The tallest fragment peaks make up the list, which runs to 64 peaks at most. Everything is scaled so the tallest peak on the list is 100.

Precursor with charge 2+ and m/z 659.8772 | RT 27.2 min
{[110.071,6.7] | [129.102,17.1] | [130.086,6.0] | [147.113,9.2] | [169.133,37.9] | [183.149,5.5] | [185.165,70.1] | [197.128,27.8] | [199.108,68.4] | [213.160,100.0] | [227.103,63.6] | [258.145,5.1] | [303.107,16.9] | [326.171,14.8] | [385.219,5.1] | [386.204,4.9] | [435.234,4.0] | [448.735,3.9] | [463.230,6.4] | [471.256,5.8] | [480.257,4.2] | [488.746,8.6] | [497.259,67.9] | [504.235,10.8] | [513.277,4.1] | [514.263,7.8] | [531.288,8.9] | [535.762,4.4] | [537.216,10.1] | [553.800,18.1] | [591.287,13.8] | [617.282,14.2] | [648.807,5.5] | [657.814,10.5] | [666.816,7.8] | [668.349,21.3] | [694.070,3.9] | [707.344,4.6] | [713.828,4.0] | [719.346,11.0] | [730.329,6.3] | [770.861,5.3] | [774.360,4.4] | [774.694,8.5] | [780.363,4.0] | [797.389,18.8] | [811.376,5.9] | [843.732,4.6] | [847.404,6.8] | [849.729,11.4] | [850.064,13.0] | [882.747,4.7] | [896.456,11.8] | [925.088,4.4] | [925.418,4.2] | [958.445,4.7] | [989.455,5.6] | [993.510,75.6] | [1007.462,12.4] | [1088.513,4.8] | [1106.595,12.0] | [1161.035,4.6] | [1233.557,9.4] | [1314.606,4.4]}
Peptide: VLLPVEHQQQK (0.99)
Molecular formula: C59H99N17O17
Monoisotopic mass: 1317.7405 Da
Error: -0.5 ppm
Explained intensity: 62%
Bond coverage: 7 of 10
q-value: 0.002
Protein: Involucrin (IVL, P07476)
Taxon: Homo sapiens
Order not shown by the fragments: V1-L2
Assignments:
- 147.113: y1
- 531.288: y4
- 668.349: y5
- 797.389: y6
- 896.456: y7
- 448.735: y7++
- 993.510: y8
- 497.259: y8++
- 1106.595: y9
- 553.800: y9++
- 213.160: b2
- 129.102: y1-H2O
- 130.086: y1-NH3
- 258.145: y2-NH3
- 385.219: y3-H2O
- 386.204: y3-NH3
- 513.277: y4-H2O
- 514.263: y4-NH3
- 780.363: y6-NH3
- 488.746: y8-NH3++
- 185.165: a2
- 169.133: internal PV-CO
- 197.128: internal PV
- 326.171: internal PVE
- 463.230: internal PVEH
- 591.287: internal PVEHQ
- 719.346: internal PVEHQQ
- 110.071: imm H

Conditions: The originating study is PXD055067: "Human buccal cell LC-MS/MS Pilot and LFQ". This sample is of Homo sapiens origin. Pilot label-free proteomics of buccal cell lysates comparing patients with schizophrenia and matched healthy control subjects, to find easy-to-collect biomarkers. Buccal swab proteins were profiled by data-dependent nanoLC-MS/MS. The sample: material: buccal epithelial cells; clinical group: schizophrenia. Proteolysis: trypsin. Peptides were fragmented with HCD and the spectra were recorded on Q Exactive HF-X.